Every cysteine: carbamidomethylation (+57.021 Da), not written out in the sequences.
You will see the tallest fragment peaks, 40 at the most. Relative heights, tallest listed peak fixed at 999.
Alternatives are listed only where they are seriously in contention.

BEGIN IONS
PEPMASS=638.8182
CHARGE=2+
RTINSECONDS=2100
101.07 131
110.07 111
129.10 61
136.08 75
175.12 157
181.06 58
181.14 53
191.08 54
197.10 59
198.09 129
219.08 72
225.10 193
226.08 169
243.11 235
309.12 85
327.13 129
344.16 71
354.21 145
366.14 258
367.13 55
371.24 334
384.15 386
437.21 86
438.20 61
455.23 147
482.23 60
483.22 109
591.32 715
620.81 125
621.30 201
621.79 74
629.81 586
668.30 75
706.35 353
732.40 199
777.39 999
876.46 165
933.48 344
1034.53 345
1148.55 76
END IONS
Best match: QNTGVADGYPVR
Confidence: 99%
Also possible: n/a
Chemical formula: C54H85N17O19; Error: +0.8 ppm; Intensity explained: 75%; Bond coverage: 8 of 11; Protein match: Palladin (PALLD, Q8WX93); Position in protein: 1241-1252; Species: Homo sapiens; Neutral mass: 1275.622 Da; Residues whose order the peaks leave open: Q1-N2, G8-Y9, P10-V11
Matched peaks: y1 at 175.12, y3 at 371.24, y5 at 591.32, y6 at 706.35, y7 at 777.39, y8 at 876.46, y9 at 933.48, y10 at 1034.53, b2 at 243.11, b3 at 344.16, y3-NH3 at 354.21, b2-H2O at 225.10, b2-NH3 at 226.08, b3-NH3 at 327.13, b4-NH3 at 384.15, b5-H2O at 482.23, b5-NH3 at 483.22, b7-H2O at 668.30, a1 at 101.07, parent-H2O(2+) at 629.81, imm. Y at 136.08

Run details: Sample organism: Homo sapiens. Sample conditions: run type: fraction series; material: primary fibroblasts, quiescent; genotype: mixed 1:1: Atg5 knockout and wild type with vector; method: SILAC 13C6 Arg/Lys heavy (wild type) vs light (Atg5-/-), high-pH fractionation, Q Exactive; silac mix: heavy wild type plus vector, light Atg5-/-; fraction: fraction 3. Frag. method: HCD.